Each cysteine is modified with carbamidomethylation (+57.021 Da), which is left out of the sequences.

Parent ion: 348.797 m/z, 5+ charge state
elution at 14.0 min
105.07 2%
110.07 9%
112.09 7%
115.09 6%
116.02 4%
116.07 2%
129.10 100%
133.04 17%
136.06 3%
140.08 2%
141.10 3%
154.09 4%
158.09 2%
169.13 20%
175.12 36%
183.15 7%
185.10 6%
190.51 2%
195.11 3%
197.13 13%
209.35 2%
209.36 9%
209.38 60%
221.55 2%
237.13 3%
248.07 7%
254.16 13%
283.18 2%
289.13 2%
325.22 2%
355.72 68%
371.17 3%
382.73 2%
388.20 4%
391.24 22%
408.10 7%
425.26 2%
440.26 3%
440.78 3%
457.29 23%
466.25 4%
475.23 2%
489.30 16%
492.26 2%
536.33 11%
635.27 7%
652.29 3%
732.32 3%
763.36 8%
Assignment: KVCSCKPVAPRPGKR, probability 99%
PTMs: only the fixed ones
Elemental formula: C73H130N26O19S2
Bond coverage: 9 of 14
Order not shown by the fragments: K1-C3, P10-R11, P12-K14
Ions assigned: 355.72 -> y6++ | 175.12 -> y1+ | 457.29 -> y4+ | 391.24 -> y7++ | 133.04 -> imm(C(cam)) | 489.30 -> y9++ | 536.33 -> internal PRPGK | 763.36 -> b6+ | 635.27 -> b5+ | 408.10 -> internal CSC | 112.09 -> imm(R-NH3) | 388.20 -> b3+ | 440.78 -> y8++ | 371.17 -> b3-NH3+ | 440.26 -> y4-NH3+ | 283.18 -> internal PGK | 475.23 -> b4+ | 382.73 -> y7-NH3++ | 325.22 -> internal KPV | 158.09 -> y1-NH3+

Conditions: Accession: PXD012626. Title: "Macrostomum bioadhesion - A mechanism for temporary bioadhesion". The sample derives from Macrostomum lignano. The sample: strain: DV1; material: tail tissue; extract: deglycosylated. Enzymatic digestion was performed using trypsin. MS/MS on Q Exactive, fragmentation by HCD.